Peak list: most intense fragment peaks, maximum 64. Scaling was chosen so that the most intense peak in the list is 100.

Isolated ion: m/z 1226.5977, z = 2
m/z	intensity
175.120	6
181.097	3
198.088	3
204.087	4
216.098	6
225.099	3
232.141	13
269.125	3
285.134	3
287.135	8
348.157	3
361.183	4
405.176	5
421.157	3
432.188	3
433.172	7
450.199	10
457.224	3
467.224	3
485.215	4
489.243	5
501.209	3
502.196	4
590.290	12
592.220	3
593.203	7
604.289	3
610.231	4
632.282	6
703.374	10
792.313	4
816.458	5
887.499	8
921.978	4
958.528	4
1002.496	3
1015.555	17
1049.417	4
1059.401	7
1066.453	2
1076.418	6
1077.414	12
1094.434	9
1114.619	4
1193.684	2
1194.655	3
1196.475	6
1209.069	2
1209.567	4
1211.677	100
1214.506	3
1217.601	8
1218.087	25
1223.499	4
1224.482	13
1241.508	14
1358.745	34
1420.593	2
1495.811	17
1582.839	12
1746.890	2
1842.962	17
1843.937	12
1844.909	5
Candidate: KSAYC[+57.0215]PYSHFPVGAALLTQEGR - fairly confident, 90%
Formula: C110H166N30O32S
Monoisotopic mass: 2451.2005 Da
Share of listed intensity explained: 64%
Backbone bonds with an ion: 16 of 21
Observed mass: 2451.181 Da
Order taken from the database: K1-C5, P6-Y7
Marked peaks:
175.120 → y1
225.099 → internal SH
232.141 → y2
285.134 → internal HF
348.157 → internal PYS
361.183 → y3
421.157 → internal YC[+57.0215]P
485.215 → internal PYSH
489.243 → y4
590.290 → y5
632.282 → internal PYSHF
703.374 → y6
816.458 → y7
887.499 → y8
921.978 → y17^2+
958.528 → y9
1015.555 → y10
1114.619 → y11
1194.655 → y12-17
1211.677 → y12
1217.601 → precursor-18^2+
1218.087 → precursor-17^2+
1358.745 → y13
1495.811 → y14
1582.839 → y15
1842.962 → y17
1844.909 → b17-18

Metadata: Sampled organism(s): Homo sapiens. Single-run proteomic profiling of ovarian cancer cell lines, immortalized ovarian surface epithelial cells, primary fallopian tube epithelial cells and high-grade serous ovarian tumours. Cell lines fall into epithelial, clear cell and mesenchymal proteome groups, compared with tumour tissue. The sample: material: cell line; strain: CAOV3. Digested with trypsin. Fragmentation was done with HCD.